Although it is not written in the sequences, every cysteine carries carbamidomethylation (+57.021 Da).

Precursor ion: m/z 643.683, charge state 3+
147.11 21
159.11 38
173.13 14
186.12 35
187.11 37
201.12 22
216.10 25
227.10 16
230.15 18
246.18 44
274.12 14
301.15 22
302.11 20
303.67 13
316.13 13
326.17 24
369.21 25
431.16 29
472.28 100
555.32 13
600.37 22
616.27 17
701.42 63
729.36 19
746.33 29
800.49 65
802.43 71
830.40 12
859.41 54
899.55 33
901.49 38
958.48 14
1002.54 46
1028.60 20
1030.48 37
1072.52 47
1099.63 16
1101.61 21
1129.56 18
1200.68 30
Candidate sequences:
  GKDWEITAEVVTKPEVK | 0.99
Mods: none
Intensity explained: 61%
Bonds covered: 13 of 16
From protein: Trigger factor (tig, Q8CWZ6)
Precursor neutral mass: 1928.027 Da
Stretches of unproven order: G1-K2, W4-E5, P14-E15
What each peak is:
- 147.11: y_1
- 173.13: VT-CO internal
- 186.12: b_2
- 201.12: VT internal
- 227.10: PE internal
- 230.15: TK internal
- 246.18: y_2
- 274.12: DW-CO internal
- 301.15: b_3
- 302.11: DW internal
- 316.13: WE internal
- 326.17: PEV internal
- 431.16: DWE internal
- 472.28: y_4
- 600.37: y_5
- 616.27: b_5
- 701.42: y_6
- 729.36: b_6
- 800.49: y_7
- 830.40: b_7
- 899.55: y_8
- 1028.60: y_9
- 1030.48: b_9
- 1099.63: y_10
- 1129.56: b_10
- 1200.68: y_11

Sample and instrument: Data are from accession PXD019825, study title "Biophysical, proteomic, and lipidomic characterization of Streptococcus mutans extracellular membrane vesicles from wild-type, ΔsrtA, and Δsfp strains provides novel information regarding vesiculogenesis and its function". Source species: Streptococcus mutans serotype C. The sample: material: cytoplasmic membrane; medium: Terleckyj defined medium; genotype: wild type. Digestion enzyme: trypsin. Analysis was carried out on Q Exactive HF.